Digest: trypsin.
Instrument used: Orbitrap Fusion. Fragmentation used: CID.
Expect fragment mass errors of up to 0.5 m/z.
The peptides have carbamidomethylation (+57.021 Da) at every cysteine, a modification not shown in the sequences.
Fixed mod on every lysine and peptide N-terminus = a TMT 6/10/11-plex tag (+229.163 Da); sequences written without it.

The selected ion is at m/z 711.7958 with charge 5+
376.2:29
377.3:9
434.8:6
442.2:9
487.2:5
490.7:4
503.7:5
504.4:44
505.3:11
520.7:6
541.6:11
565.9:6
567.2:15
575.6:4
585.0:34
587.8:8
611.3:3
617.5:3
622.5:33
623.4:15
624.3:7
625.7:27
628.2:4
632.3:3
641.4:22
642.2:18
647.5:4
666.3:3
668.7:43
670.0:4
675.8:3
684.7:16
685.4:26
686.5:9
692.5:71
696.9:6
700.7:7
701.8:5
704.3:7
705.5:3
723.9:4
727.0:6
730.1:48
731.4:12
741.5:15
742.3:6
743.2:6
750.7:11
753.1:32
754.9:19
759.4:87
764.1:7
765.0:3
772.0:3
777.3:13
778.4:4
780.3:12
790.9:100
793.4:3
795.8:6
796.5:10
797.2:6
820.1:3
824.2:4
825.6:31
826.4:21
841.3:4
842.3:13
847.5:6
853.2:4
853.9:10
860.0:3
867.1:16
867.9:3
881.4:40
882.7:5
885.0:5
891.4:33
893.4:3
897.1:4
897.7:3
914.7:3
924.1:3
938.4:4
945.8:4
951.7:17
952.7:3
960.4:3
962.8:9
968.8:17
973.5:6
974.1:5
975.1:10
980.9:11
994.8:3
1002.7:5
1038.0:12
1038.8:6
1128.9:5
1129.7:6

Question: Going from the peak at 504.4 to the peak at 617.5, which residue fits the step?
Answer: The match is leucine or isoleucine (L/I): gap 113.1, residue mass 113.1.

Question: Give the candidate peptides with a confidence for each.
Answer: LHAGPEPQALPAFSDLEALSLSTLYSLQK
Probability: 0.99

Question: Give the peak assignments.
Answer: 376.2 [y1] | 377.3 [y1+i] | 504.4 [y2] | 505.3 [y2+i] | 541.6 [y7^2] | 585.0 [y8^2] | 617.5 [y3] | 622.5 [b10^2] | 641.4 [y9^2] | 704.3 [y4] | 741.5 [y11^2] | 881.4 [b15^2] | 1038.0 [b18^2]